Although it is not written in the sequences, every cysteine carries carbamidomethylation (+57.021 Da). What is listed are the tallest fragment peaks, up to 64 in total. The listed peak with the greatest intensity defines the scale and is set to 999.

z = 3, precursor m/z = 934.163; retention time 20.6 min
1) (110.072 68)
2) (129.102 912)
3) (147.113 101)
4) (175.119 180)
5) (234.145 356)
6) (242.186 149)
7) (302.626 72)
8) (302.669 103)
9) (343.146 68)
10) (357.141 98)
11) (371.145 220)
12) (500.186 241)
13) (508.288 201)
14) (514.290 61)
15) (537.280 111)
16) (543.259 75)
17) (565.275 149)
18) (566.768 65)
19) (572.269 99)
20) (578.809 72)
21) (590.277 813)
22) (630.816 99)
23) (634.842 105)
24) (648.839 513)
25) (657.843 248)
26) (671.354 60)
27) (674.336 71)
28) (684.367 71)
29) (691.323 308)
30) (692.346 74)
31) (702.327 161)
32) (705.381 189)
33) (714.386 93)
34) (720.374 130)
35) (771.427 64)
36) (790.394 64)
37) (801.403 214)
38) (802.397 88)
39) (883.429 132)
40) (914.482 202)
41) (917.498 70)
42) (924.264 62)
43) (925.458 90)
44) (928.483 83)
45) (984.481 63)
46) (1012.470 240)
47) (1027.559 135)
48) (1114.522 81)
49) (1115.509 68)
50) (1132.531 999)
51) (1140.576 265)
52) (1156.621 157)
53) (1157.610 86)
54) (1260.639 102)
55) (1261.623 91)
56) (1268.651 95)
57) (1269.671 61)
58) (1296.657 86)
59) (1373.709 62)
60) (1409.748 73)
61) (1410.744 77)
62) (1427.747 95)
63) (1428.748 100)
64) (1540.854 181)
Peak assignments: y1 (147.113) | y2 (234.145) | y6 (590.277) | y7 (691.323) | y8 (790.394) | y11 (1132.531) | y11^2+ (566.768) | y12 (1260.639) | y12^2+ (630.816) | y13 (1373.709) | b5 (565.275) | b6 (702.327) | b7 (801.403) | b8 (914.482) | b9 (1027.559) | b9^2+ (514.290) | b10 (1156.621) | b10^2+ (578.809) | b12^2+ (657.843) | b13 (1427.747) | b13^2+ (714.386) | b14 (1540.854) | y1-H2O (129.102) | y6-H2O (572.269) | y11-H2O (1114.522) | y11-NH3 (1115.509) | b12-H2O (1296.657) | b12-H2O^2+ (648.839) | b13-H2O (1409.748) | b13-NH3 (1410.744) | b13-H2O^2+ (705.381) | a5 (537.280) | a6 (674.336) | precursor-NH3^3+ (928.483) | int. LK (242.186) | int. PNM (343.146) | int. PGSD (357.141) | int. PNMVT (543.259) | imm H (110.072) | b13 isotope (1428.748)
What it could be:
- ALNEHHVLLEGTLLKPNMVTPGSDSK (0.99)
PTMs: none | Monoisotopic mass: 2799.4589 Da | Backbone bonds with an ion: 15 of 25 | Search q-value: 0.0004 | Source protein: Fructose-bisphosphate aldolase (LOC100825584, I1HUD0) | Precursor neutral mass: 2799.467 Da | Order not fixed by the main ion series: A1-H5, G11-T12, P16-M18, P21-D24

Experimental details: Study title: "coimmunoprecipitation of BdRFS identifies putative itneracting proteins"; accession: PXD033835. Sampled organism(s): Brachypodium distachyon. Sample details: material: leaf; health: healthy; extract: co-immunoprecipitation eluate, in-gel trypsin digest. The enzyme used for digestion was trypsin. Instrument: Q Exactive HF, HCD.